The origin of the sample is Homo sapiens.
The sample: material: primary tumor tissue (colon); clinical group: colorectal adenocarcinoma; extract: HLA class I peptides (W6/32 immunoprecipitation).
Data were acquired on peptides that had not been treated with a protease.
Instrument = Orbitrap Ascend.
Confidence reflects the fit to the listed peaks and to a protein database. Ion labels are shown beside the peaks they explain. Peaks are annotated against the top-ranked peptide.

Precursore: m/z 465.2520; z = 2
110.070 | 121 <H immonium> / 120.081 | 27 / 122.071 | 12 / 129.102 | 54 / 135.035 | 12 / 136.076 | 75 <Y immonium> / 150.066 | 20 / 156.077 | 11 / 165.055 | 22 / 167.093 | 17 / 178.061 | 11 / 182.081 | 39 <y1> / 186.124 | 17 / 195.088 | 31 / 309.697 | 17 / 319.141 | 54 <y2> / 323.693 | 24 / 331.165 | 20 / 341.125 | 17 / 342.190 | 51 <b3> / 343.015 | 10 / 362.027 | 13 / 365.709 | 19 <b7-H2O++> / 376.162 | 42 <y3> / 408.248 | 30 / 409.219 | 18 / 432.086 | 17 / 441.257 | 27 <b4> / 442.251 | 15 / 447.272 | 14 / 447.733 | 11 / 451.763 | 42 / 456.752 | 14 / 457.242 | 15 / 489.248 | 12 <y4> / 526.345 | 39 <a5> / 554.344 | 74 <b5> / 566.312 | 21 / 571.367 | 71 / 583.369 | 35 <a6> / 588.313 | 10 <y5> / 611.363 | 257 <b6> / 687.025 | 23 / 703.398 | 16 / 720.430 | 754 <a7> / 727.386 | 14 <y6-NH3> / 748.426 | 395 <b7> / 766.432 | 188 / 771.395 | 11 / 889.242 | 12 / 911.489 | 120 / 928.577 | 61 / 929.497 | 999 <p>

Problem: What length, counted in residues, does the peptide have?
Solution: Peptide length = 8 residues.

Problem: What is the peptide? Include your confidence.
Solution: GQRVIGHY - 99%

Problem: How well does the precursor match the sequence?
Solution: The error is +1.7 ppm relative to the theoretical m/z of 465.2512.

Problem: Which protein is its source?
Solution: Acyl-CoA 6-desaturase (FADS2, O95864), residues 56 to 63.